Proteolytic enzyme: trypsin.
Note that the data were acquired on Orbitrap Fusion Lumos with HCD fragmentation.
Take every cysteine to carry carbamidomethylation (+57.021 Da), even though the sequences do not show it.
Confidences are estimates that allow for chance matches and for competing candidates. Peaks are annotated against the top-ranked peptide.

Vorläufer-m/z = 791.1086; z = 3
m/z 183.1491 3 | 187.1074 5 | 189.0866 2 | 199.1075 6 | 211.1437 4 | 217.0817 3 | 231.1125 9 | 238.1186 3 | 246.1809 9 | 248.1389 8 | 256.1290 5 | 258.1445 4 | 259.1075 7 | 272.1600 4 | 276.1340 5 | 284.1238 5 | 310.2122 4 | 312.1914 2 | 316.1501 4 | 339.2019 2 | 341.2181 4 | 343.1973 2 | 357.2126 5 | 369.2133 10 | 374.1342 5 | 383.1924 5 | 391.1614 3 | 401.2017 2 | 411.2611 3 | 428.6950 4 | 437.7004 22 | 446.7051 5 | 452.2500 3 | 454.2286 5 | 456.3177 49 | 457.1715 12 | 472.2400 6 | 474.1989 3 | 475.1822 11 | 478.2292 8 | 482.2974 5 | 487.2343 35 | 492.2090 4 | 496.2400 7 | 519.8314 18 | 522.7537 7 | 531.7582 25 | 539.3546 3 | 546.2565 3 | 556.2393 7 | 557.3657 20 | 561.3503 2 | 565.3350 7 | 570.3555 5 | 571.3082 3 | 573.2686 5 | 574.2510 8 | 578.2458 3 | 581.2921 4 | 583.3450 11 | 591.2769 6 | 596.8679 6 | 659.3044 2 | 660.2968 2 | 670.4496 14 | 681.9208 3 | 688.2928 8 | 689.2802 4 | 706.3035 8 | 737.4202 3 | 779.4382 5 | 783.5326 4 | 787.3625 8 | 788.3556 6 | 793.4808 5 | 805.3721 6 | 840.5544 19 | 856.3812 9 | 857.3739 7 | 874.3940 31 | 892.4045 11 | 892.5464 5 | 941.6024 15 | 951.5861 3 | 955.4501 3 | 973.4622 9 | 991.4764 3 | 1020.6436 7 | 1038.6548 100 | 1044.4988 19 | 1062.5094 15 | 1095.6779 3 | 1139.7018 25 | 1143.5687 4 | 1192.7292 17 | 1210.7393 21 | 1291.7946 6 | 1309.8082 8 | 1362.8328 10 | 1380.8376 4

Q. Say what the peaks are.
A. 183.1491 int PI-CO; 187.1074 int VS; 189.0866 int DT-CO; 199.1075 int TP; 211.1437 int PI; 217.0817 int DT; 238.1186 int PTG-H2O; 246.1809 y2+; 248.1389 a2+; 256.1290 int PTG; 258.1445 int SVA; 259.1075 b2-NH3+; 272.1600 int VAT; 276.1340 b2+; 310.2122 int PIV; 312.1914 int ITP; 316.1501 int DTV; 341.2181 int VAVA; 343.1973 int AVAT; 357.2126 int VSVA; 369.2133 int VATP; 374.1342 b3-NH3+; 391.1614 b3+; 401.2017 int VDVS; 411.2611 int TPIV; 456.3177 y4+; 474.1989 b4-H2O+; 475.1822 b4-NH3+; 482.2974 int PTGLI; 492.2090 b4+; 519.8314 y10++; 539.3546 y5-H2O+; 557.3657 y5+; 561.3503 y11-H2O++; 570.3555 y11++; 573.2686 b5-H2O+; 574.2510 b5-NH3+; 583.3450 int PTGLIT; 591.2769 b5+; 596.8679 y12-H2O++; 670.4496 y6+; 681.9208 y14-H2O++; 688.2928 b6-H2O+; 689.2802 b6-NH3+; 706.3035 b6+; 783.5326 y7+; 787.3625 b7-H2O+; 805.3721 b7+; 840.5544 y8+; 874.3940 b8-H2O+; 892.4045 b8+; 941.6024 y9+; 973.4622 b9-H2O+; 991.4764 b9+; 1020.6436 y10-H2O+; 1038.6548 y10+; 1044.4988 b10-H2O+; 1062.5094 b10+; 1139.7018 y11+; 1143.5687 b11-H2O+; 1192.7292 y12-H2O+; 1210.7393 y12+; 1291.7946 y13-H2O+; 1309.8082 y13+; 1362.8328 y14-H2O+; 1380.8376 y14+

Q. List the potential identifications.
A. QFDTVDVSVAVATPTGLITPIVK, very strong

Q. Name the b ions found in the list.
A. b2, b3, b4, b5, b6, b7, b8, b9 and b10.

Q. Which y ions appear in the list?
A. y2, y4, y5, y6, y7, y8, y9, y10, y11, y12, y13 and y14.

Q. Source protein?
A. Dihydrolipoyllysine-residue acetyltransferase component of pyruvate dehydrogenase complex, mitochondrial (CTHT_0032020, G0S4X6, Chaetomium thermophilum), residues 313 to 335.

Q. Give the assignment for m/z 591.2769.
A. The peak at m/z 591.2769 is b5+: the first 5 residues (QFDTV), charge 1+.